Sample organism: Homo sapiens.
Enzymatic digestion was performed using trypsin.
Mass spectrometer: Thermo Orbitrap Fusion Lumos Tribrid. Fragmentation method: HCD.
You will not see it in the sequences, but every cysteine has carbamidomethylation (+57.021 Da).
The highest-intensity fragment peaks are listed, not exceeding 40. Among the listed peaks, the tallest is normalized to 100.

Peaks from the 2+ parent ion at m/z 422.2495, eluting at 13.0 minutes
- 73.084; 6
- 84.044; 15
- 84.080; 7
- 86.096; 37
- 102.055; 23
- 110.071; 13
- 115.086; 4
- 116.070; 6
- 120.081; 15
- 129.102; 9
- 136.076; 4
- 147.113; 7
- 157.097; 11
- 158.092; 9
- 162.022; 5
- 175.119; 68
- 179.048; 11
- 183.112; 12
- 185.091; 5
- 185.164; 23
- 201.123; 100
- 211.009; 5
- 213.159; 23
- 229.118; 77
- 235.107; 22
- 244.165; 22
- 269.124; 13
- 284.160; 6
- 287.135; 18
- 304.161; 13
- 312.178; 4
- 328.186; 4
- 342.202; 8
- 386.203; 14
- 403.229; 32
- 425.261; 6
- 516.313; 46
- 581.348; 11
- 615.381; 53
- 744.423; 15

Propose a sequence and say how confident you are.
{"VEVLVER": "99%"}

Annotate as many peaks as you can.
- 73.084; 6 ?
- 84.044; 15 immonium E-H2O
- 84.080; 7 ?
- 86.096; 37 immonium L/I
- 102.055; 23 immonium E
- 110.071; 13 ?
- 115.086; 4 ?
- 116.070; 6 ?
- 120.081; 15 ?
- 129.102; 9 ?
- 136.076; 4 ?
- 147.113; 7 ?
- 157.097; 11 ?
- 158.092; 9 y1-NH3
- 162.022; 5 ?
- 175.119; 68 y1
- 179.048; 11 ?
- 183.112; 12 ?
- 185.091; 5 ?
- 185.164; 23 int(VL-CO)
- 201.123; 100 a2
- 211.009; 5 ?
- 213.159; 23 int(VL)
- 229.118; 77 b2
- 235.107; 22 ?
- 244.165; 22 ?
- 269.124; 13 ?
- 284.160; 6 ?
- 287.135; 18 y2-NH3
- 304.161; 13 y2
- 312.178; 4 ?
- 328.186; 4 b3
- 342.202; 8 int(EVL)
- 386.203; 14 y3-NH3
- 403.229; 32 y3
- 425.261; 6 ?
- 516.313; 46 y4
- 581.348; 11 ?
- 615.381; 53 y5
- 744.423; 15 y6

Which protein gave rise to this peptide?
Lysyl oxidase homolog 2 (LOXL2, Q9Y4K0), residues 448 to 454.

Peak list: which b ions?
b2 and b3.

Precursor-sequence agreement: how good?
Theory gives m/z 422.2504; the error is then -2.0 ppm.

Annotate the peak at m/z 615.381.
m/z 615.381 is assigned as y5, that is, the last 5 residues (VLVER), charge 1+.